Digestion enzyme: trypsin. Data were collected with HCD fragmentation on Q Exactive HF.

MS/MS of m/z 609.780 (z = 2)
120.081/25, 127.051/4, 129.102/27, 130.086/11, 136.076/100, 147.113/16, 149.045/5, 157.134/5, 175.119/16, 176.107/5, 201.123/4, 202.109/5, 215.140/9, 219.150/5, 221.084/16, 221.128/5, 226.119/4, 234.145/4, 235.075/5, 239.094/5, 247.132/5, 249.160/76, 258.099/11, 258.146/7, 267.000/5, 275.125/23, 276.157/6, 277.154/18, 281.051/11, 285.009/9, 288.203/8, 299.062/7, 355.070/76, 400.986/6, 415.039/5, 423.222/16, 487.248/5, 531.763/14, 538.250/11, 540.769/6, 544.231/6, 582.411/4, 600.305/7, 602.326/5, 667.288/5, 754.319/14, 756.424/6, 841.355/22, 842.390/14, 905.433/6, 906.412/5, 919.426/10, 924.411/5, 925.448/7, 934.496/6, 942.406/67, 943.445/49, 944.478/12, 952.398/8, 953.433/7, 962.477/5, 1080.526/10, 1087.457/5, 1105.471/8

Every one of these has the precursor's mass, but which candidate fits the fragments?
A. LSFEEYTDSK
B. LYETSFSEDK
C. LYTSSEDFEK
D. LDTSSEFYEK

Option C: LYTSSEDFEK.

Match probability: 99%
Peak annotations:
y1 147.11
y2 276.16
y3 423.22
y4 538.25
y5 667.29
y6 754.32
y7 841.36
y8 942.41
y9 1105.47
b2 277.15
y1-18 129.10
y1-17 130.09
y2-18 258.15
y9-18 1087.46
y9-18^2 544.23
a2 249.16
imm F 120.08
imm Y 136.08